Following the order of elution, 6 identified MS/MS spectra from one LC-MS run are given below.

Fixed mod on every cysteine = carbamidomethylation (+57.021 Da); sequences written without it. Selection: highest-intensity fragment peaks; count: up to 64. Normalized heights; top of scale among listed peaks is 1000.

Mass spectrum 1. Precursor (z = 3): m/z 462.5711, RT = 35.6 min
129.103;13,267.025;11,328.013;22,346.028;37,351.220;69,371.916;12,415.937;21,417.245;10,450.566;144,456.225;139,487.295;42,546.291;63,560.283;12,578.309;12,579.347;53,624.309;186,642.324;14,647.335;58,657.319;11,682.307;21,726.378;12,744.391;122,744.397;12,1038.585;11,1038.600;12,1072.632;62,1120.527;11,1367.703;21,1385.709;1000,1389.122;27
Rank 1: ETSRPAPTEELR
Estimated probability: 90%
Runners-up: none close
Chemical formula: C57H96N18O22 | Protein: Proline--tRNA ligase (proS, A0A5E7JTU2) | Residues: 281-292 | Taxon: Pseudomonas fluorescens | Observed mass: 1384.691 Da
Peak annotations: {"1385.709": "p", "624.309": "b6-H2O", "456.225": "b4-H2O", "744.391": "y6", "546.291": "y4", "647.335": "y5", "642.324": "b6", "578.309": "y10²⁺", "726.378": "y6-H2O", "417.245": "y3"}

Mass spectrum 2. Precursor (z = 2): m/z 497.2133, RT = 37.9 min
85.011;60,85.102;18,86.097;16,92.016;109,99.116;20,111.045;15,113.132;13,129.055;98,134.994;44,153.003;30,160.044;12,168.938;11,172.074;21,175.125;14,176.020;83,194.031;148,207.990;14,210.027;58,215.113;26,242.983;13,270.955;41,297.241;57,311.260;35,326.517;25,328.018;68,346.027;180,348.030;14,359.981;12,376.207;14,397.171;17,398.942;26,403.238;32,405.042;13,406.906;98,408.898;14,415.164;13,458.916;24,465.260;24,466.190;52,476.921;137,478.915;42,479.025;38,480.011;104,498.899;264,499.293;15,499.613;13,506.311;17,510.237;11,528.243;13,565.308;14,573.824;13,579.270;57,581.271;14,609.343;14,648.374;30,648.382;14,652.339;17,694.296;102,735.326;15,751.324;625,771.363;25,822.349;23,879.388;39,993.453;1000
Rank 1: GGGAGDLMCR
Estimated probability: 99%
Runners-up: none close
Chemical formula: C37H64N14O14S2 | Protein: Chaperone protein DnaJ (dnaJ, C3K274) | Residues: 317-326 | Taxon: Pseudomonas fluorescens | Observed mass: 992.412 Da
Peak annotations: {"751.324": "y6", "694.296": "y5", "579.270": "y4", "466.190": "y3", "879.388": "y8", "822.349": "y7", "172.074": "b3", "86.097": "imm. L/I", "415.164": "b6", "528.243": "b7", "510.237": "b7-H2O"}

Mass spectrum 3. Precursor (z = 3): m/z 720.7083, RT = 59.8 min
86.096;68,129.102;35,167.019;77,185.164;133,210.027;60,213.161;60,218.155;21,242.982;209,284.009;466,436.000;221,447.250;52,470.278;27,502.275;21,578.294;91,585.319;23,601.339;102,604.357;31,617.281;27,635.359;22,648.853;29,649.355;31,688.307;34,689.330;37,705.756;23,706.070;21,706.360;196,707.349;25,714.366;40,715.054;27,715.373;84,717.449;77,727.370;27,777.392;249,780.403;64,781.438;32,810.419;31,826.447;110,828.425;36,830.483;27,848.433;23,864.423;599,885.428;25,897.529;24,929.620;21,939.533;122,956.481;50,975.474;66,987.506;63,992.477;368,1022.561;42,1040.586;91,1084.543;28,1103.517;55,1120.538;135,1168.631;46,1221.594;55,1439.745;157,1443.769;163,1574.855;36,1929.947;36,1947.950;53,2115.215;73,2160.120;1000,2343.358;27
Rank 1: VLEKMPQLTQQSAQMTQAK
Estimated probability: 99%
Runners-up: none close
Chemical formula: C91H158N26O30S2 | Observed mass: 2159.103 Da
Peak annotations: {"2160.120": "p", "864.423": "y8", "992.477": "y9", "777.392": "y7", "706.360": "y6", "1120.538": "y10", "185.164": "a2", "939.533": "b8", "826.447": "b7", "601.339": "b5", "1040.586": "b9", "578.294": "y5", "86.096": "imm. L/I", "975.474": "y9-NH3", "780.403": "y14²⁺", "213.161": "b2", "1103.517": "y10-NH3", "1221.594": "y11", "1947.950": "y17", "447.250": "y4", "1168.631": "b10", "1022.561": "b9-H2O", "689.330": "y6-NH3", "1929.947": "y17-H2O", "129.102": "y1-H2O", "649.355": "b11²⁺ isotope", "648.853": "b11²⁺", "470.278": "b8²⁺", "848.433": "b15-H2O²⁺"}

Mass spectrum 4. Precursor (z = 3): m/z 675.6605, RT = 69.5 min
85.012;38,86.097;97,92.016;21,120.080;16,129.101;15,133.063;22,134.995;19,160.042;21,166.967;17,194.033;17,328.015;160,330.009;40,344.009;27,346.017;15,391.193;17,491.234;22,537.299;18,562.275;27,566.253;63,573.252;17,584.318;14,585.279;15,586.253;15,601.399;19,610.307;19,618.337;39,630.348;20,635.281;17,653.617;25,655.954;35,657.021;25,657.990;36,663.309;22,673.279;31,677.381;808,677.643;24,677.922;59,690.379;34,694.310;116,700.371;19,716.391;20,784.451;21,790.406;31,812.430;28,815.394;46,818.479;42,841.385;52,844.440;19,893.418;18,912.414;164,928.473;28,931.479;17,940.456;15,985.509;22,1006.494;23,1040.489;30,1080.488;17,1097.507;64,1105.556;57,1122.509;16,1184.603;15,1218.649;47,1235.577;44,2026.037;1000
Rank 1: TKLEDNNIGQAFQFEDR
Estimated probability: 90%
Runners-up: none close
Chemical formula: C87H133N25O31 | Observed mass: 2023.960 Da
Peak annotations: {"912.414": "y7", "694.310": "y5", "86.097": "imm. L/I", "1097.507": "y9", "566.253": "y4", "841.385": "y6", "815.394": "b7", "1040.489": "y8", "928.473": "b8", "985.509": "b9", "1080.488": "y9-NH3", "120.080": "imm. F", "1184.603": "b11"}

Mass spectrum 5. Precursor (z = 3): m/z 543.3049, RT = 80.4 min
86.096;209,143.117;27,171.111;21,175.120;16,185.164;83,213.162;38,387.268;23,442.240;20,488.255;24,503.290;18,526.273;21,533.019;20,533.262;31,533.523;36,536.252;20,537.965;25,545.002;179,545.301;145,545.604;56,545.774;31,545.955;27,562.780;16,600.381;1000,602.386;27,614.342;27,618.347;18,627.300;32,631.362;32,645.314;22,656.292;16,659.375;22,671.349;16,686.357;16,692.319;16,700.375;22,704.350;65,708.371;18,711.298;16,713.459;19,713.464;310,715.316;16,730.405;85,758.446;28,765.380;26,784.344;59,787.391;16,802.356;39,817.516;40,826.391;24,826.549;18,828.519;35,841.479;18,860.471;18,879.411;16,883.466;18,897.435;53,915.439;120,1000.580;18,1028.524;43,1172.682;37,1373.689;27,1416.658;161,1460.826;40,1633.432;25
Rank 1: LQASEDASLIGGVVIR
Estimated probability: 90%
Runners-up: none close
Chemical formula: C70H122N20O24 | Protein: ATP synthase subunit delta (atpH, C3K1E9) | Residues: 140-155 | Taxon: Pseudomonas fluorescens | Observed mass: 1626.893 Da
Peak annotations: {"600.381": "y6", "713.464": "y7", "86.096": "imm. L/I", "915.439": "b9", "784.344": "b8-H2O", "897.435": "b9-H2O", "1028.524": "b10", "802.356": "b8", "143.117": "int(IG-CO)", "387.268": "y3", "171.111": "int(IG)", "826.549": "y8", "175.120": "y1"}

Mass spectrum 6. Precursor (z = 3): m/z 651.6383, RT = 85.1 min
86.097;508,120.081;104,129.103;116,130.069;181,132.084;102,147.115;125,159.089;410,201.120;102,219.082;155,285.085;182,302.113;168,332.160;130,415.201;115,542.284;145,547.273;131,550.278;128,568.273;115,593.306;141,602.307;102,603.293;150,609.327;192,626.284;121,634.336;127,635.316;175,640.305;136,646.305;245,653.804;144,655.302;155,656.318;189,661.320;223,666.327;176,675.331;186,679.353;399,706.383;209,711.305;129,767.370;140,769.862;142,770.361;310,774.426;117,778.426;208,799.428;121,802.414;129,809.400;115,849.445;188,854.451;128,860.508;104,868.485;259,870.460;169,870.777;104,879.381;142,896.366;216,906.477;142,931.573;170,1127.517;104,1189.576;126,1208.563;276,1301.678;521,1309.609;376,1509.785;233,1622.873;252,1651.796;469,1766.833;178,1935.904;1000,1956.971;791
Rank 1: WDITQTDDEAVHTFFK
Estimated probability: 99%
Runners-up: none close
Chemical formula: C89H125N21O29 | Protein: Dihydroxy-acid dehydratase (ilvD, C3K3P0) | Residues: 362-377 | Taxon: Pseudomonas fluorescens | Observed mass: 1951.893 Da
Peak annotations: {"86.097": "imm. L/I", "1651.796": "y14", "159.089": "imm. W", "679.353": "y5", "1309.609": "y11", "1208.563": "y10", "646.305": "y11-H2O²⁺", "778.426": "y6", "849.445": "y7", "1766.833": "y15", "302.113": "b2", "655.302": "y11²⁺", "769.862": "y13²⁺", "547.273": "y9²⁺", "147.115": "y1", "626.284": "b5-H2O", "129.103": "y1-H2O", "415.201": "b3", "120.081": "imm. F"}

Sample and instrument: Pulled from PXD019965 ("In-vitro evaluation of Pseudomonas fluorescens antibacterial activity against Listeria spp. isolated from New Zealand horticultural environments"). The biological material was derived from Pseudomonas fluorescens. Pseudomonas fluorescens isolates from an apple packhouse that inhibit Listeria on solid media were profiled by whole-cell lysate proteomics to compare secretion system proteins, especially the type VI secretion system, among strains. Four strains were analysed. The proteins were cleaved with trypsin. Spectra were acquired on TripleTOF 6600.